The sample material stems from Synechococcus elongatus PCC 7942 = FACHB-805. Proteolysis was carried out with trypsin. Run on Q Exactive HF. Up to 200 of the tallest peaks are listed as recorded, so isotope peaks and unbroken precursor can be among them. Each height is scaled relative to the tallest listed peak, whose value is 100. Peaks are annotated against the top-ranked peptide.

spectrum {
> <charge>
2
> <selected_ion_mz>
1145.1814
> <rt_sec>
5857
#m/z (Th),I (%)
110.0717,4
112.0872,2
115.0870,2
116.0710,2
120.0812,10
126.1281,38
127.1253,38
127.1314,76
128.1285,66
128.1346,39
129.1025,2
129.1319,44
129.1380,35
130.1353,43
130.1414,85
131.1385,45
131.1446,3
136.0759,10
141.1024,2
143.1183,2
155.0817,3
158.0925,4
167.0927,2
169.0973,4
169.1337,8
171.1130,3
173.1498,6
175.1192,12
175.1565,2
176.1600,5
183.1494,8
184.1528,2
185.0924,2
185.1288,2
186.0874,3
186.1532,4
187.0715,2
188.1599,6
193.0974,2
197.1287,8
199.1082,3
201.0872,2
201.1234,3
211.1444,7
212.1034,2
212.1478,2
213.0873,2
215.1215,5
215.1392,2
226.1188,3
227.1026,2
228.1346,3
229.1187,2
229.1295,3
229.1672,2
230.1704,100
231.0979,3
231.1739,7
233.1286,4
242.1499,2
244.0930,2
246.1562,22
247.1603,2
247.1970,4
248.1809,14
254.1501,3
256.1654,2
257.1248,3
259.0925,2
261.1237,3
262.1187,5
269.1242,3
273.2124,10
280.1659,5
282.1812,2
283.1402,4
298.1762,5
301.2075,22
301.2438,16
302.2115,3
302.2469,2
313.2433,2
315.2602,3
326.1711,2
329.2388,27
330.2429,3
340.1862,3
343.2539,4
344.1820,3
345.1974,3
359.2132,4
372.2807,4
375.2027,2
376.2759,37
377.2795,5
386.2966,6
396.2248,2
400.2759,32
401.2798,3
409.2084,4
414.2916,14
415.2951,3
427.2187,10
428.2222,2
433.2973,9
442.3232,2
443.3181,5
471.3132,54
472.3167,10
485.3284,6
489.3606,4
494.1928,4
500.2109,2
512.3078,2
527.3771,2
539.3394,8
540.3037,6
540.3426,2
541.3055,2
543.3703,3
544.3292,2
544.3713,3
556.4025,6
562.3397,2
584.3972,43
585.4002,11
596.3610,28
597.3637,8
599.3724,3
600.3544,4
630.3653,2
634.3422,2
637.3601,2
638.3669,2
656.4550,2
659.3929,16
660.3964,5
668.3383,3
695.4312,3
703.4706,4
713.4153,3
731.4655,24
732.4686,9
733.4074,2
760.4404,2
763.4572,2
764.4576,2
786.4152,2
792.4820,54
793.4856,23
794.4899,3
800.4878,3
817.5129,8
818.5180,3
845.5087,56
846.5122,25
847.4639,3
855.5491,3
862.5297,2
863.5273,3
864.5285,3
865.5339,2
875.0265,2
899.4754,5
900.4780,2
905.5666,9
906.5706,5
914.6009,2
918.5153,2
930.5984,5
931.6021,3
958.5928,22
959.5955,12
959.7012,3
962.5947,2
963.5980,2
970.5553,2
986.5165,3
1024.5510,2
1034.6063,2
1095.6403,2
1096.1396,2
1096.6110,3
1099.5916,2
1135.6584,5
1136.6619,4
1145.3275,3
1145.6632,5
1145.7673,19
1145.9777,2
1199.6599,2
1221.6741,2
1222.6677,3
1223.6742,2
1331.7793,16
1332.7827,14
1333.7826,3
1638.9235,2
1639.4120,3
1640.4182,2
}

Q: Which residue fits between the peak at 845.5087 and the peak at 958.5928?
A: The match is leucine or isoleucine (L/I): gap 113.0841, residue mass 113.0841.

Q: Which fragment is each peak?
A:
* 120.0812 = F immonium
* 126.1281 = tag reporter
* 127.1253 = tag reporter
* 127.1314 = tag reporter
* 128.1285 = tag reporter
* 128.1346 = tag reporter
* 129.1319 = tag reporter
* 129.1380 = tag reporter
* 130.1353 = tag reporter
* 130.1414 = tag reporter
* 131.1385 = tag reporter
* 131.1446 = tag reporter
* 136.0759 = Y immonium
* 169.1337 = internal PV-CO
* 183.1494 = internal IP-CO
* 184.1528 = internal IP-CO+i
* 185.1288 = internal AL
* 197.1287 = internal PV
* 201.1234 = internal VT
* 211.1444 = internal IP
* 212.1478 = internal IP+i
* 213.0873 = internal TE-H2O
* 228.1346 = internal NI
* 230.1704 = tag ion
* 231.0979 = internal TE
* 231.1739 = tag ion+i
* 254.1501 = internal PVG
* 256.1654 = internal AAL
* 262.1187 = internal FN
* 280.1659 = internal PVT-H2O
* 298.1762 = internal PVT
* 301.2438 = a1
* 302.2469 = a1+i
* 326.1711 = internal TEL-H2O
* 329.2388 = b1
* 330.2429 = b1+i
* 340.1862 = internal ELP
* 344.1820 = internal TEL
* 372.2807 = a2
* 375.2027 = internal LFN
* 376.2759 = y1
* 377.2795 = y1+i
* 400.2759 = b2
* 401.2798 = b2+i
* 427.2187 = internal PVTE
* 428.2222 = internal PVTE+i
* 443.3181 = a3
* 471.3132 = b3
* 472.3167 = b3+i
* 539.3394 = y2
* 540.3037 = internal PVTEL
* 540.3426 = y2+i
* 541.3055 = internal PVTEL+i
* 556.4025 = a4
* 584.3972 = b4
* 585.4002 = b4+i
* 596.3610 = y3
* 597.3637 = y3+i
* 637.3601 = internal PVTELP
* 695.4312 = y4
* 703.4706 = a5
* 731.4655 = b5
* 732.4686 = b5+i
* 792.4820 = y5
* 793.4856 = y5+i
* 794.4899 = y5+2i
* 817.5129 = a6
* 818.5180 = a6+i
* 845.5087 = b6
* 846.5122 = b6+i
* 905.5666 = y6
* 906.5706 = y6+i
* 930.5984 = a7
* 931.6021 = a7+i
* 958.5928 = b7
* 959.5955 = b7+i
* 1034.6063 = y7
* 1135.6584 = y8
* 1136.6619 = y8+i
* 1331.7793 = y10
* 1332.7827 = y10+i
* 1333.7826 = y10+2i

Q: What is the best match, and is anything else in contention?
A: [TMT6plex]-VAALFNIPVTELPVGYK[TMT6plex]
Confidence: 0.99

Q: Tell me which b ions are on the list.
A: b1, b2, b3, b4, b5, b6 and b7.

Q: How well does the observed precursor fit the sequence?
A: The error is -2.9 ppm relative to the theoretical m/z of 1145.1848.

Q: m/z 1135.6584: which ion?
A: The peak at m/z 1135.6584 belongs to y8, i.e. the last 8 residues (TELPVGYK), charge 1+.

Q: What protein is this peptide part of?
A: Phosphoglucomutase (Synpcc7942_1268, Q31NS1), residues 312 to 328.